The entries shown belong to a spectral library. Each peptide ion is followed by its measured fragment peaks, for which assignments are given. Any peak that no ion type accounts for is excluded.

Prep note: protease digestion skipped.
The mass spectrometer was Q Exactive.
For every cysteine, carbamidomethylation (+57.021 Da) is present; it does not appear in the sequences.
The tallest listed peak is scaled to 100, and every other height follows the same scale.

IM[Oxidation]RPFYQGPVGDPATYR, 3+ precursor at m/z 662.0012
155.082 6 GP internal
175.119 5 y1
197.129 9 b2-CH4SO
254.150 2 GPV internal
270.145 5 PAT internal
304.164 3 y5(2+)
311.172 4 GPVG internal
353.230 3 b3-CH4SO
369.177 4 PVGD internal
417.228 4 b3
421.224 4 y3-H2O
439.231 3 y3
476.740 3 b7(2+)
488.247 5 y9(2+)
505.249 5 b8(2+)
510.268 3 y4
607.321 100 y5
722.347 5 y6
760.416 5 b6-CH4SO
779.369 32 y7
796.418 4 a6
824.414 9 b6
878.438 11 y8
888.474 8 b7-CH4SO
945.495 13 b8-CH4SO
952.471 8 b7
975.491 12 y9
992.469 4 b8-NH3
1009.494 15 b8
1032.512 17 y10
Confidence: 0.90

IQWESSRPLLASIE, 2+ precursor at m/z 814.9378
148.061 6 y1
159.092 12 Imm-W
173.129 20 SI-CO internal
183.150 3 PL-CO internal
201.123 12 SI internal
211.145 3 PL internal
214.155 5 a2
225.123 16 b2-NH3
242.150 59 b2
261.145 19 y2
395.264 4 PLLA internal
428.227 4 b3
675.859 5 b12-H2O(2+)
887.440 22 b7
985.565 6 y9
1072.600 29 y10
1097.574 15 b9
1182.666 5 a10
1201.645 32 y11
1210.661 18 b10
1281.690 21 b11
1350.720 21 b12-H2O
1368.724 24 b12
1387.725 100 y12
Confidence: 0.99

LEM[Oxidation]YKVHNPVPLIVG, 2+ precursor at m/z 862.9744
175.108 12 y2
215.139 31 a2
243.134 32 b2
288.192 13 y3
311.170 10 NPV internal
324.229 100 PLI internal
390.170 30 b3
423.297 34 VPLI internal
448.231 14 VHNP internal
498.329 64 y5
516.253 36 b8(2+)
520.351 13 PVPLI internal
553.232 10 b4
564.780 39 b9(2+)
614.314 53 b10(2+)
662.842 19 b11(2+)
716.397 13 b6-CH4SO
719.381 34 b12(2+)
775.923 20 b13(2+)
780.396 15 b6
917.456 16 b7
967.502 22 b8-CH4SO
1014.481 16 b8-NH3
1031.499 37 b8
1128.549 11 b9
1163.625 41 b10-CH4SO
1199.625 19 a10
1210.595 6 b10-NH3
1227.619 70 b10
Confidence: 0.99